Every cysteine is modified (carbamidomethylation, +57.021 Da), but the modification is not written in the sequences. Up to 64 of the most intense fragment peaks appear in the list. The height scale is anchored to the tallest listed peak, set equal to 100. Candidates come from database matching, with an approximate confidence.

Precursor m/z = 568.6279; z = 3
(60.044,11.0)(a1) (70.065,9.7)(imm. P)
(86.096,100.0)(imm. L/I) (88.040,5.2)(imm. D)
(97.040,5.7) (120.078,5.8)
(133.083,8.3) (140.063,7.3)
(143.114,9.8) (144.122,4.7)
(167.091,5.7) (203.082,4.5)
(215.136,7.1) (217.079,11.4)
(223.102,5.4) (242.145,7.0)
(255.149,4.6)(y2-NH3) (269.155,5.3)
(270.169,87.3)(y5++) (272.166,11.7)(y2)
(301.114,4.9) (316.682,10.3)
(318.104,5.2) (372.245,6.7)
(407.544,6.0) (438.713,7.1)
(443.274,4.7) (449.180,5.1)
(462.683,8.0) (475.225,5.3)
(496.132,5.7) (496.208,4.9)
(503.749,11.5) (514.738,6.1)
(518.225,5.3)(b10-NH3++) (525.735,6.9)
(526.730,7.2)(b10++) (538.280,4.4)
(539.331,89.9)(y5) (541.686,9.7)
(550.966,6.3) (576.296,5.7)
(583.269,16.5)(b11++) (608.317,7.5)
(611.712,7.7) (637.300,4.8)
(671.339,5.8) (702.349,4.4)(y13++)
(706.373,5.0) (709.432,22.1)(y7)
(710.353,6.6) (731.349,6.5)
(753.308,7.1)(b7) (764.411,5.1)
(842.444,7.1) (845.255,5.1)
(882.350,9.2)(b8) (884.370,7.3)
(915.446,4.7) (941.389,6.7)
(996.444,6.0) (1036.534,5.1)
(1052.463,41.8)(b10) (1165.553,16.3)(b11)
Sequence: SNVHAEDELGLPAVPR (high)
Theoretical neutral mass: 1702.8638 Da
Share of listed intensity explained: 60%
Bonds covered: 7 of 15
Source protein: Charged multivesicular body protein 5 (L484_012595, W9R7A4)
Precursor neutral mass: 1702.862 Da
Residues the ladder does not order: S1-V3, H4-D7, P12-V14, P15-R16

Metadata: Species of origin: Morus alba. Sample conditions: material: suspension culture cells; extract: total protein, phenol extraction, tryptic digest. Protein digestion was performed with trypsin. For these measurements the instrument was 6550 iFunnel Q-TOF LC/MS and fragmentation was done by CID.